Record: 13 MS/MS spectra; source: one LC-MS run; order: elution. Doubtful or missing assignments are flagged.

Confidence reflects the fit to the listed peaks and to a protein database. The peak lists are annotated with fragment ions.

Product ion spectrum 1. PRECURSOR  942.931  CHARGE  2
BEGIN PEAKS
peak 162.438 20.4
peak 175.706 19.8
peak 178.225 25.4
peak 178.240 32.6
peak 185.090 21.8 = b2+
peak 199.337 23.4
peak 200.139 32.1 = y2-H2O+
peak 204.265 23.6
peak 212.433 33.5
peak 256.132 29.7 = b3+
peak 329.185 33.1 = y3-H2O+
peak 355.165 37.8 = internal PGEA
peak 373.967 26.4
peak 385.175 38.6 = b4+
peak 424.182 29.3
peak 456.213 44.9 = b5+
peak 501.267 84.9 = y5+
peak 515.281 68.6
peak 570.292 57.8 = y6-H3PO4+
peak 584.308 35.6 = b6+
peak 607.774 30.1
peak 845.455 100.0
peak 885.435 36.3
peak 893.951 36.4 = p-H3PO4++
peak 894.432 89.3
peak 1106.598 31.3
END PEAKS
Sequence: SPAEAKS(+79.97)PAAVKS(+79.97)PGEAK 90%
Backbone bonds with an ion: 6 of 17
From protein: Neurofilament heavy polypeptide (Nefh, P19246)
Stretches of unproven order: S1-P2, S7-S13, P14-K18

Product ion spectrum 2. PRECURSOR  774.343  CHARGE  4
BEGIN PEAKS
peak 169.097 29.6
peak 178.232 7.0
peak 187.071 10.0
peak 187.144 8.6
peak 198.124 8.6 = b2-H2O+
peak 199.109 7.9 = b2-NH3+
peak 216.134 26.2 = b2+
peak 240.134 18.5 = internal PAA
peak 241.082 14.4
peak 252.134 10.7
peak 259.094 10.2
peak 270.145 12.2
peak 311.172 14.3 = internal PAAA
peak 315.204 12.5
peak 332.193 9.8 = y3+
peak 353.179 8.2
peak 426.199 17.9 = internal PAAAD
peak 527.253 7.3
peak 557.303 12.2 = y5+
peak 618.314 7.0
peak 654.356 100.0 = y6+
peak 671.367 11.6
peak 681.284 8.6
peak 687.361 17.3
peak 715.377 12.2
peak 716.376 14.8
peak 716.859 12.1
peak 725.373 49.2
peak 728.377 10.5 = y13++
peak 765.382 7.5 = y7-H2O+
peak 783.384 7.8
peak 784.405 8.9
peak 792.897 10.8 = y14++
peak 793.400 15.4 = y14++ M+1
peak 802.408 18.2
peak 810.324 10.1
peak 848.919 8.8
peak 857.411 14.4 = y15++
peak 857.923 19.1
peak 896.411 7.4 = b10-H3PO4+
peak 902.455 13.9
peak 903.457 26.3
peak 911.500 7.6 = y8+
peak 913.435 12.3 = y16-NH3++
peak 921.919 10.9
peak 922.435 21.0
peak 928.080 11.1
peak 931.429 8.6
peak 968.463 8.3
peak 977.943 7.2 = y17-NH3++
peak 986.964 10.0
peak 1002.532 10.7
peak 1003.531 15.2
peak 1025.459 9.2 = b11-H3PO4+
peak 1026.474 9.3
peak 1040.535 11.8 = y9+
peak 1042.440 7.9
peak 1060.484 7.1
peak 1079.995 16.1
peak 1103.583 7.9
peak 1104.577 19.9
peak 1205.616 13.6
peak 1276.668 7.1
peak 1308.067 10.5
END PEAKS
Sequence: SKPAAADS(+79.97)EGEEEEEDTAKEKEPPQQGK 85%; else S(+79.97)KPAAADSEGEEEEEDTAKEKEPPQQGK 5%
Positional isomers that this scan does not fully resolve.
Backbone bonds with an ion: 9 of 27
From protein: ATP-binding cassette sub-family F member 1 (Abcf1, Q6P542)
Stretches of unproven order: S1-K2, P3-E13, D16-K19, K21-E22, P24-Q25, Q26-K28

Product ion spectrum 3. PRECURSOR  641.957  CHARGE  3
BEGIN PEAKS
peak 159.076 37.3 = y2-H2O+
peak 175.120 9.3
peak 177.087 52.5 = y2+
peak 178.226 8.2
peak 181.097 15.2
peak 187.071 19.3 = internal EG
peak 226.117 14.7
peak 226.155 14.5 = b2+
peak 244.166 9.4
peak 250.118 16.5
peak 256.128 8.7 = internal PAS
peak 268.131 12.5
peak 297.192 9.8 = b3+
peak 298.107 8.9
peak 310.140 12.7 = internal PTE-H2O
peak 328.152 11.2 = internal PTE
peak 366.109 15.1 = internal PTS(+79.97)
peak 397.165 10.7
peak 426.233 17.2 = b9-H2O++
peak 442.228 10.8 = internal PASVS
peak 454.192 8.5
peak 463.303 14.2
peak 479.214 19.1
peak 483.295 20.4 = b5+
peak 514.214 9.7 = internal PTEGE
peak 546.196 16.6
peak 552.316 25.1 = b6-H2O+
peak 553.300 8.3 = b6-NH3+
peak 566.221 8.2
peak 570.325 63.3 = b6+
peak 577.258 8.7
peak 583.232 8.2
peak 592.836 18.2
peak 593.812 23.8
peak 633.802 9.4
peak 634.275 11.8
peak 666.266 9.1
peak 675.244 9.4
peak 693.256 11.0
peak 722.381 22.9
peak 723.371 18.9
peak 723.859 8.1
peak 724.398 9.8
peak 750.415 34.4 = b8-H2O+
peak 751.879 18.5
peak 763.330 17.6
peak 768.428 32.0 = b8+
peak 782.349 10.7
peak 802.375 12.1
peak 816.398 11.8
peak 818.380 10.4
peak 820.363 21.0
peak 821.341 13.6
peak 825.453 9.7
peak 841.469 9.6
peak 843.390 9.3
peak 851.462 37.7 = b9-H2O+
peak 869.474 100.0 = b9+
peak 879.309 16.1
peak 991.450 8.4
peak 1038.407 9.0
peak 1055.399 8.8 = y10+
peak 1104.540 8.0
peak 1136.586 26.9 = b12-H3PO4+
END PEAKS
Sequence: KPASVSPTTPTS(+79.97)PTEGEAS 70%; else KPASVSPTTPT(+79.97)SPTEGEAS 15%
Positional isomers that this scan does not fully resolve.
From protein: Cytoplasmic dynein 1 light intermediate chain 1 (Dync1li1, Q8R1Q8)

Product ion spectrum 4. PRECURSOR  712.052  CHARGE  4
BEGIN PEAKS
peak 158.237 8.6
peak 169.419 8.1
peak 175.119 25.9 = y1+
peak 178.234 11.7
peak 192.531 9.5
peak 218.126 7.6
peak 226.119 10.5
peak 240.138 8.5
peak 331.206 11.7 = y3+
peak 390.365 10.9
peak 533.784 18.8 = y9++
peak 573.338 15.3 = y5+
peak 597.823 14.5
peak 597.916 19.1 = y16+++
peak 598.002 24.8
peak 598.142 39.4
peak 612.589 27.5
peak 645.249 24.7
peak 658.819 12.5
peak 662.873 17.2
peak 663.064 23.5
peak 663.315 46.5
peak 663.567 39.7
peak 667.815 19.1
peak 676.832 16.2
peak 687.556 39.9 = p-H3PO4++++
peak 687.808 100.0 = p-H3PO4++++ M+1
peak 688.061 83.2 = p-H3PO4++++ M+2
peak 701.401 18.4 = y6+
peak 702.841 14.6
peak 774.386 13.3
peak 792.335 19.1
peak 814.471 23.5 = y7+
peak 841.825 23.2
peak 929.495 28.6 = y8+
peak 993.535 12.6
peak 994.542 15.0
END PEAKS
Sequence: RTGESARS(+79.97)EDDAAS(+79.97)GEHDIQIEGVR 20%; else RTGES(+79.97)ARSEDDAAS(+79.97)GEHDIQIEGVR 15%; else RTGES(+79.97)ARS(+79.97)EDDAASGEHDIQIEGVR 15%; else RT(+79.97)GESARSEDDAAS(+79.97)GEHDIQIEGVR 15%
Positional isomers that this scan does not fully resolve.

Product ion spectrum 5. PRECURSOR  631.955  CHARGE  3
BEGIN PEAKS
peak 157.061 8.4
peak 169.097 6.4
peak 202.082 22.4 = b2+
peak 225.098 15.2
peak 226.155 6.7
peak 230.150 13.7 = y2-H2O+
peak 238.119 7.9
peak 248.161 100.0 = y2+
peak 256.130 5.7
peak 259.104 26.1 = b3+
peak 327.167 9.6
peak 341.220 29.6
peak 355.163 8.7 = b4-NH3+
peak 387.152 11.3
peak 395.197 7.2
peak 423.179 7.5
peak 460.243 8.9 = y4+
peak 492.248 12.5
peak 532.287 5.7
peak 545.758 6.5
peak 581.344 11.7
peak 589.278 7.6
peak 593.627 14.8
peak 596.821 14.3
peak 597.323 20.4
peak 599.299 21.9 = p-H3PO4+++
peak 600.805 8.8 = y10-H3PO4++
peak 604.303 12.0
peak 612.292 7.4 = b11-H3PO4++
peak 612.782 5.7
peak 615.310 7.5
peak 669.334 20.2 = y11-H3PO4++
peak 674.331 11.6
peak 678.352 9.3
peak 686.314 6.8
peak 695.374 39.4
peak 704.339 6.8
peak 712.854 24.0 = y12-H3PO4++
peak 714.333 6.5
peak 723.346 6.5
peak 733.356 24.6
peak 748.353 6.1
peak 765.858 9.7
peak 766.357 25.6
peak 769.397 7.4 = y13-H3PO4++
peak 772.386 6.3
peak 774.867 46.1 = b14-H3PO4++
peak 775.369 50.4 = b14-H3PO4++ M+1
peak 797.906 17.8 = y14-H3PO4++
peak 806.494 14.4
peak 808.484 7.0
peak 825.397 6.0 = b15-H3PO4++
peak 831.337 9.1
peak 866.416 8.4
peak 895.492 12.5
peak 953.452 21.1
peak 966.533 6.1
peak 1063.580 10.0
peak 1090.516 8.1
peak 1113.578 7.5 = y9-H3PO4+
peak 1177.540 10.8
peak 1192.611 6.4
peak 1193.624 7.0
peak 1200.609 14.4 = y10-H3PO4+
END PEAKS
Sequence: SNGLSHSWS(+79.97)ERIPDTK 75%; else SNGLSHS(+79.97)WSERIPDTK 25%
Positional isomers that this scan does not fully resolve.
From protein: Disintegrin and metalloproteinase domain-containing protein 22 (Adam22, Q9R1V6)

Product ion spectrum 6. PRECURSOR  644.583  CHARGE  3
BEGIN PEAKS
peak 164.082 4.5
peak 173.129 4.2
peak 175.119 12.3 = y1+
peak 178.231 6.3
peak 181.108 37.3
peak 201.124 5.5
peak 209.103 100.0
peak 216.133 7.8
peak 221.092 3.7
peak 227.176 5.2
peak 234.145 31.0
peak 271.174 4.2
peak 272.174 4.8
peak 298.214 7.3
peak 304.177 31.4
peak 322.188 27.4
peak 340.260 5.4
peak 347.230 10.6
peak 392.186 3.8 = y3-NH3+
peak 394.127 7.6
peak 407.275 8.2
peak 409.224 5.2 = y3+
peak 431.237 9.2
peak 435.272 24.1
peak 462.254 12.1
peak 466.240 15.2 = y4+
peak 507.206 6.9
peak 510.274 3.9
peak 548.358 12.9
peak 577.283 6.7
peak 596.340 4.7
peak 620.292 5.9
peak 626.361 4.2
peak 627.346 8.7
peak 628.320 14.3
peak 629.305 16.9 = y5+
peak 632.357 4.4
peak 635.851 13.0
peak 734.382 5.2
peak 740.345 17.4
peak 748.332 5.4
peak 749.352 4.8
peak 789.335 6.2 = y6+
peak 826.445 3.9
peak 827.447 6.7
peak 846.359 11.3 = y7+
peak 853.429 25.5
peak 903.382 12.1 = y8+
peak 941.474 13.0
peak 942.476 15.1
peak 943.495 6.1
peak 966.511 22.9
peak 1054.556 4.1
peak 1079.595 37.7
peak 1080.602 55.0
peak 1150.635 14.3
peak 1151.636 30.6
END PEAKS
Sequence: S(+79.97)C(+57.02)SLDLGDTGGC(+57.02)YGYAR 55%; else SC(+57.02)S(+79.97)LDLGDTGGC(+57.02)YGYAR 20%; else SC(+57.02)SLDLGDT(+79.97)GGC(+57.02)YGYAR 10%
Positional isomers that this scan does not fully resolve.
From protein: Leucine-rich repeat and fibronectin type-III domain-containing protein 4 (Lrfn4, Q80XU8)
Probably mixed in: HALIIYDDLSK [z=2] - b2+ 209.103, y2+ 234.145, b3+ 322.188, y3+ 347.230, b4+ 435.272, y4+ 462.254, b5+ 548.358, y5+ 577.283, y6+ 740.345, b7+ 826.445, y7+ 853.429, b8+ 941.474, y8+ 966.511, b9+ 1054.556, y9+ 1079.595, y10+ 1150.635

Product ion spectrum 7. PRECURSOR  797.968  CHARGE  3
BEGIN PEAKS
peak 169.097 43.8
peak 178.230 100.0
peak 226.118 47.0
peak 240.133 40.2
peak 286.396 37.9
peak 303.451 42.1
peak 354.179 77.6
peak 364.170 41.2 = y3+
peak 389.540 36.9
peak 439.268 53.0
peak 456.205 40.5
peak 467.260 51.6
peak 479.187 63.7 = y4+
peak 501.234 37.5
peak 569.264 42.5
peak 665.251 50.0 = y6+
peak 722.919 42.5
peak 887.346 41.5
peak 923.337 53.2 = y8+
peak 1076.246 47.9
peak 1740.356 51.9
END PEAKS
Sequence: ILEGDNGLDS(+79.97)DMEEEADDGC(+57.02)K 60%

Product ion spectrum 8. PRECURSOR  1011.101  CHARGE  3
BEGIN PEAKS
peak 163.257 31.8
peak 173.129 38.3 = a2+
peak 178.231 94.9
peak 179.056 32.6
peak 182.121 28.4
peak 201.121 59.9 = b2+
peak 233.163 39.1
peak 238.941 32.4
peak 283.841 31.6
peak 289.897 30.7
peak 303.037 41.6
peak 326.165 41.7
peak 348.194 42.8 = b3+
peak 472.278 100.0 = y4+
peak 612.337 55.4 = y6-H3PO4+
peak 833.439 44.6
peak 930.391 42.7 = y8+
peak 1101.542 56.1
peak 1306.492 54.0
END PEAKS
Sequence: SLFLEQSSAGQYTNSDEEDGYAS(+79.97)PEVK 60%

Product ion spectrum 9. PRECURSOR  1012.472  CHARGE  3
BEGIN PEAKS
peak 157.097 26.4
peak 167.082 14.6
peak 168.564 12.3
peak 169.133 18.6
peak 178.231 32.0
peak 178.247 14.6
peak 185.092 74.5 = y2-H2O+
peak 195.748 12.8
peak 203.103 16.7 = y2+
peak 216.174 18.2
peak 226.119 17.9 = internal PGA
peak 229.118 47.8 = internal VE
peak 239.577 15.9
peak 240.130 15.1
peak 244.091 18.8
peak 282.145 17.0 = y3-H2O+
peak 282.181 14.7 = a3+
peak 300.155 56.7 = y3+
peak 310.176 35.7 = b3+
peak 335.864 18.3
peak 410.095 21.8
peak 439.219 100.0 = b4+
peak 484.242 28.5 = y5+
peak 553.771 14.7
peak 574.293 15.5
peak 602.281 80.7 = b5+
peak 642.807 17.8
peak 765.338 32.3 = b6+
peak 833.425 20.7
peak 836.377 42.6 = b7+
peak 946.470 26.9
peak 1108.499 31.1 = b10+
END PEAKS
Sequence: (-17.03)-QVVEYYASQGIS(+79.97)PGAPRPSTPAMTPSPSP 45%; else (-17.03)-QVVEYYASQGISPGAPRPST(+79.97)PAMTPSPSP 20%; else (-17.03)-QVVEYYASQGISPGAPRPSTPAMT(+79.97)PSPSP 15%; else (-17.03)-QVVEYYASQGISPGAPRPS(+79.97)TPAMTPSPSP 10%
Positional isomers that this scan does not fully resolve.
From protein: Copine-6 (Cpne6, Q9Z140)

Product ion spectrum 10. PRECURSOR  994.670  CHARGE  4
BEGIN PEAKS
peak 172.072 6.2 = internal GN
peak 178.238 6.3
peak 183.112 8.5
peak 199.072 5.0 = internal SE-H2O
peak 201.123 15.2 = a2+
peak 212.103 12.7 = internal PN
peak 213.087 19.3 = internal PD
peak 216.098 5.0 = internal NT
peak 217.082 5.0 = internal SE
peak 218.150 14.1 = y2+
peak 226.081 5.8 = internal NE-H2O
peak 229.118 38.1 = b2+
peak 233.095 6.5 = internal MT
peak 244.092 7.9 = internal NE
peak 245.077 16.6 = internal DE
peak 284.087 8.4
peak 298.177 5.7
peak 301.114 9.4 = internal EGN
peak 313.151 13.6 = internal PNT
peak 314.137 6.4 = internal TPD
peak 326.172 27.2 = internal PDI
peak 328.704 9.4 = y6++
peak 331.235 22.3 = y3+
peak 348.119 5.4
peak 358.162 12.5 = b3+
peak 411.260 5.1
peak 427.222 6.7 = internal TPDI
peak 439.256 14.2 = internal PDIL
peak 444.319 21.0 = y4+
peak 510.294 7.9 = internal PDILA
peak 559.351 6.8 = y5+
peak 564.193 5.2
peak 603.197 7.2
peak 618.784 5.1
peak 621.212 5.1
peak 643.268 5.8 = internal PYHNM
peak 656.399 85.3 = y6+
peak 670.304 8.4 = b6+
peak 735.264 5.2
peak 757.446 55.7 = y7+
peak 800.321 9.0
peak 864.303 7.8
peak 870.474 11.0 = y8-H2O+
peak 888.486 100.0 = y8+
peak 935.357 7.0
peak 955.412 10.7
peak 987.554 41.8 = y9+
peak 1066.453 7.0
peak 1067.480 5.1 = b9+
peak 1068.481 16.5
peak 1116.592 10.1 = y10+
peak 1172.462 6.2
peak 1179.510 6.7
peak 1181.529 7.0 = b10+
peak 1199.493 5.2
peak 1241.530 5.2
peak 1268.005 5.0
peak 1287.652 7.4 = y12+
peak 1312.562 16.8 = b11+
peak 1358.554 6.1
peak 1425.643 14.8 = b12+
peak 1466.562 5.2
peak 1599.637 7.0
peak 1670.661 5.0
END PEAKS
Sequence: IDEPNTPYHNMIGDDEDAYS(+79.97)DSEGNEVMTPDILAK 50%; else IDEPNTPYHNMIGDDEDAYSDS(+79.97)EGNEVMTPDILAK 40%; else IDEPNTPYHNMIGDDEDAY(+79.97)SDSEGNEVMTPDILAK 10%
Positional isomers that this scan does not fully resolve.

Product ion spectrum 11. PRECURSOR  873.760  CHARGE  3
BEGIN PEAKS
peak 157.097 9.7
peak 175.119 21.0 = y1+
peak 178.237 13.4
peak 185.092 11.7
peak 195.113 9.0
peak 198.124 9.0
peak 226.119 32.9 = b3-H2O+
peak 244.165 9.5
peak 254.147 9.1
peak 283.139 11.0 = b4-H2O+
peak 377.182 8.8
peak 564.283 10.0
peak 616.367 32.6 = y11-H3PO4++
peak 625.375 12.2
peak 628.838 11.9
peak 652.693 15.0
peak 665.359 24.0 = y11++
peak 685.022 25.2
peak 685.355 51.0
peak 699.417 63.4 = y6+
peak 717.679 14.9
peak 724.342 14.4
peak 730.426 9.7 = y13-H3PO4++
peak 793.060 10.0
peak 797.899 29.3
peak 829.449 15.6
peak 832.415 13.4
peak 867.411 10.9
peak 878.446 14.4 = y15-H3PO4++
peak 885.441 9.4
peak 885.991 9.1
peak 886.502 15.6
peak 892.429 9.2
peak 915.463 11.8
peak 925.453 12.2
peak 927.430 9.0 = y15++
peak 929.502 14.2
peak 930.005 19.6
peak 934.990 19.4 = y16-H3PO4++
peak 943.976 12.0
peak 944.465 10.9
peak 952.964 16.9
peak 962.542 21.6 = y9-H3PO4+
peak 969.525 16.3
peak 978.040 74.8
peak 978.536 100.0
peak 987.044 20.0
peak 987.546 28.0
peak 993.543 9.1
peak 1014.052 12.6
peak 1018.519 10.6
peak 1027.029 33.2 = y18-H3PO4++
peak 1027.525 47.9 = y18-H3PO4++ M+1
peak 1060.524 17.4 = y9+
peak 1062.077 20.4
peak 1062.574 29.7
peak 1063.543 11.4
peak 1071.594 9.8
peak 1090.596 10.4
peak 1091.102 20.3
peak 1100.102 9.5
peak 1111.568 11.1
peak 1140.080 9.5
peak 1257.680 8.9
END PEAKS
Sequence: GSVGPAPSLS(+79.97)ELDLRPPS(+79.97)PINLSR 90%
Backbone bonds with an ion: 5 of 23
From protein: Proline-rich transmembrane protein 3 (Prrt3, Q6PE13)
Stretches of unproven order: G1-L9, S10-D13, L14-R15, P16-S18, P19-S23

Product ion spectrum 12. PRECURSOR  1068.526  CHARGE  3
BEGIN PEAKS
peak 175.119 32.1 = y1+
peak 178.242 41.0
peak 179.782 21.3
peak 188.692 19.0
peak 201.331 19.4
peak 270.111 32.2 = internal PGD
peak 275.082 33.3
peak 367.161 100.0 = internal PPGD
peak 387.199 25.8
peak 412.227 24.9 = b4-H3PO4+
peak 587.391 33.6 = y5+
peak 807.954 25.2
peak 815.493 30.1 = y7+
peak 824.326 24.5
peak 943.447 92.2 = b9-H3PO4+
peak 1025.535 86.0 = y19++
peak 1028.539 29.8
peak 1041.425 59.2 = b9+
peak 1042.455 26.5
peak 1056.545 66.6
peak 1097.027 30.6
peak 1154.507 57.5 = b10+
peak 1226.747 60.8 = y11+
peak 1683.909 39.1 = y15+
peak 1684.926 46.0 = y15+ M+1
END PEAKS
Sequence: RVS(+79.97)SSSELDLPPGDPC(+57.02)EAGLLQLDVSLLR 25%; else RVSS(+79.97)SSELDLPPGDPC(+57.02)EAGLLQLDVSLLR 25%; else RVSSSS(+79.97)ELDLPPGDPC(+57.02)EAGLLQLDVSLLR 20%; else RVSSS(+79.97)SELDLPPGDPC(+57.02)EAGLLQLDVSLLR 20%
Positional isomers that this scan does not fully resolve.
From protein: Unconventional myosin-XVIIIa (Myo18a, Q9JMH9)

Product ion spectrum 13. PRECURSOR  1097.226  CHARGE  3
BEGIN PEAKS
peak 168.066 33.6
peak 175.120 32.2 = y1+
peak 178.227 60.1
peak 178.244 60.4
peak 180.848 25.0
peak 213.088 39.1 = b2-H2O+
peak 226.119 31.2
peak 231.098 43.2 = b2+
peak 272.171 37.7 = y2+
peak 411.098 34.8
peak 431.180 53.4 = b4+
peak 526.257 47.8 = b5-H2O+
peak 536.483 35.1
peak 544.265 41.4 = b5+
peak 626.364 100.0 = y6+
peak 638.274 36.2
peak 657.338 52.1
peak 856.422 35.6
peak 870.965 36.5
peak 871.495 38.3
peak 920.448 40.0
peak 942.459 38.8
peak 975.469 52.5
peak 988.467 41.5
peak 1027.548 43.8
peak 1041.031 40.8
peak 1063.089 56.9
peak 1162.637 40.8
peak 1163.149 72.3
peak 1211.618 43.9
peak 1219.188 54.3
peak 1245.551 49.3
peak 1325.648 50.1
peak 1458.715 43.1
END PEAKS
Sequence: TEEAILISLAALQPGLTQVGS(+79.97)RPAS(+79.97)PLSGPR 40%; else TEEAILIS(+79.97)LAALQPGLTQVGSRPAS(+79.97)PLSGPR 20%; else TEEAILISLAALQPGLT(+79.97)QVGSRPAS(+79.97)PLSGPR 20%
Positional isomers that this scan does not fully resolve.

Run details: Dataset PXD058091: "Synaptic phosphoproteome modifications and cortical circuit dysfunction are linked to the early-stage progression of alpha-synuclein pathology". The sample was obtained from Mus musculus. Mice were injected in the cortex or striatum with mouse alpha-synuclein preformed fibrils (PFFs) or monomeric alpha-synuclein as control to model early synucleinopathy. Phosphoproteomics of sensorimotor cortex homogenates 3 months post-injection compares PFF- versus monomer-injected animals for each injection site. Sample details: strain: C57; material: sensorimotor cortex homogenate; treatment: alpha-synuclein preformed fibrils; time: 3 months post-injection; extract: phosphopeptide enrichment (PolyMAC). The proteins were cleaved with trypsin. The instrument was Orbitrap Fusion Lumos, and the fragmentation method was HCD.